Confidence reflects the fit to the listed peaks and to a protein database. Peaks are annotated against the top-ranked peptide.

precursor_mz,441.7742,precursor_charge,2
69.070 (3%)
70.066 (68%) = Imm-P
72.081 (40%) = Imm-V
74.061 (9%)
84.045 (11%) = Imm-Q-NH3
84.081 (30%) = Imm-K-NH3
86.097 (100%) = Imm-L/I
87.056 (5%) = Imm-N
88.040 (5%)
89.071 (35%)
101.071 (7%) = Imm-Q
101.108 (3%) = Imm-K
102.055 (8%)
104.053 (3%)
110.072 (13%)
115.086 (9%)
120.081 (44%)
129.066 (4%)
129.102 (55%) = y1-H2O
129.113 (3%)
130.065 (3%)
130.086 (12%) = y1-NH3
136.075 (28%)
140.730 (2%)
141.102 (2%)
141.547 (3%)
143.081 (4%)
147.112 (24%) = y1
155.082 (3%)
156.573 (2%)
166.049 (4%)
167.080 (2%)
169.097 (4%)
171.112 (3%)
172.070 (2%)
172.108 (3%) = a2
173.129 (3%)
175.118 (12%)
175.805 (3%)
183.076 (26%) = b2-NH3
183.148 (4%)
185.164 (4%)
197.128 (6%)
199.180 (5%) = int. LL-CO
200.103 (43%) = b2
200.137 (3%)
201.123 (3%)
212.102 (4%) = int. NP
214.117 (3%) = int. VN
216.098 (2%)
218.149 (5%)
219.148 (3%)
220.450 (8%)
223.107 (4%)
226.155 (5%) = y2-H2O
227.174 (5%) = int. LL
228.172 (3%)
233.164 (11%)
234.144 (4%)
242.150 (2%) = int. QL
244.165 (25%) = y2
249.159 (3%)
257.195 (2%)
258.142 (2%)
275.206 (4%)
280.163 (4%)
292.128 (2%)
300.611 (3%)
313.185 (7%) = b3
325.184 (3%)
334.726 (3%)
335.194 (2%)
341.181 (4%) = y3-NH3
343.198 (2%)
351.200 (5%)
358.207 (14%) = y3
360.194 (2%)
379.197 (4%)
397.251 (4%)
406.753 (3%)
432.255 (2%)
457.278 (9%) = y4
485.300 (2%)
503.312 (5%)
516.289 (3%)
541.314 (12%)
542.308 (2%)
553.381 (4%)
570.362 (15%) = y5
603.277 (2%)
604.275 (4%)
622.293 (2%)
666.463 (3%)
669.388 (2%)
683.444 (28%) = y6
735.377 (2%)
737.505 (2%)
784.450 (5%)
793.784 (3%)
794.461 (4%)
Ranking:
- AQLLVNPK (prob. 0.99)
PTMs: none | Elemental formula: C40H71N11O11 | Precursor error: +0.4 ppm | Backbone bonds with an ion: 6 of 7 | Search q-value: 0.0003 | Protein's organism: Homo sapiens

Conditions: Taxon: Homo sapiens. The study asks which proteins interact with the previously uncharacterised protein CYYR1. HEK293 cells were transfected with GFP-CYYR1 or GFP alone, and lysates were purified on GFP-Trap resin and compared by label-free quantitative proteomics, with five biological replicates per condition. The sample: strain: HEK293; material: cell lysate; extract: GFP-Trap affinity pull-down. Protease used: trypsin. How were the spectra acquired? On Q Exactive HF-X, using HCD.